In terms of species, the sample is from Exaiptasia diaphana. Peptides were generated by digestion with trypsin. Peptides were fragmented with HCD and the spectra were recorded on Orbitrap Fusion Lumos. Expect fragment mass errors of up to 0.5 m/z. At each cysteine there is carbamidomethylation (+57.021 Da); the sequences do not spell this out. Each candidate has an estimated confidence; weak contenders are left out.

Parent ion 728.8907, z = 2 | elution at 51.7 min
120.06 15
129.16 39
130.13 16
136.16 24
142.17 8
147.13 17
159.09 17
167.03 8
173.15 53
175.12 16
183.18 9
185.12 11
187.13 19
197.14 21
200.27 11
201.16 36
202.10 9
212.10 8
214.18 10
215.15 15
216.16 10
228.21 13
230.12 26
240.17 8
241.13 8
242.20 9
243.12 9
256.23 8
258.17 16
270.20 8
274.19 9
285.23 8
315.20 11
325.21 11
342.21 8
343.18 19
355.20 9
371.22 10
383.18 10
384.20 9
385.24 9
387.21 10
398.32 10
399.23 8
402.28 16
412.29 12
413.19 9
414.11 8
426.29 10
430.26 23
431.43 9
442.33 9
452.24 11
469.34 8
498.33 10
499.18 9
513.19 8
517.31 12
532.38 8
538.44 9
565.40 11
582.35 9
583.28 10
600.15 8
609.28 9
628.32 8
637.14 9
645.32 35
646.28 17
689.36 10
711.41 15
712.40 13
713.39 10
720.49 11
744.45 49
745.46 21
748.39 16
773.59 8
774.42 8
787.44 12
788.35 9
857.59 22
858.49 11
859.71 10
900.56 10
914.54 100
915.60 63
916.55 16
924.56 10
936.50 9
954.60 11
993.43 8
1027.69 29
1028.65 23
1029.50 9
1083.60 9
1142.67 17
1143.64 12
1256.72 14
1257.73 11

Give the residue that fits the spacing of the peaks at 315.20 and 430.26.
gap=115.06; residue=aspartate (D); residue mass=115.03

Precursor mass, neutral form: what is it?
Neutral mass = 2 × (m/z − 1.00728) = 1455.767 Da.

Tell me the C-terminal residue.
R = arginine.

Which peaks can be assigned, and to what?
175.12,y1 +R
402.28,y3 +NI
517.31,y4 +D
645.32,y5 +Q
744.45,y6 +V
857.59,y7 +L
914.54,y8 +G
1027.69,y9 +L
1142.67,y10 +D
1256.72,y11 +N
201.16,b2 +SL
315.20,b3 +N
430.26,b4 +D
270.20,y2-H2O
385.24,y3-NH3
628.32,y5-NH3
183.18,b2-H2O
412.29,b4-H2O
582.35,b6-H2O
583.28,b6-NH3
173.15,a2
431.43,b4 M+1
646.28,y5 M+1
745.46,y6 M+1
858.49,y7 M+1
915.60,y8 M+1
1028.65,y9 M+1
1143.64,y10 M+1
1257.73,y11 M+1

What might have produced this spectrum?
SLNDLGLVQDNIR (prob. 99%)

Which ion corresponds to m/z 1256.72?
m/z 1256.72 is identified as y11, representing the last 11 residues (NDLGLVQDNIR), charge 1+.

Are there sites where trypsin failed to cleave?
Zero missed sites.

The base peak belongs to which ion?
m/z 914.54 represents y8, namely the last 8 residues (GLVQDNIR), charge 1+.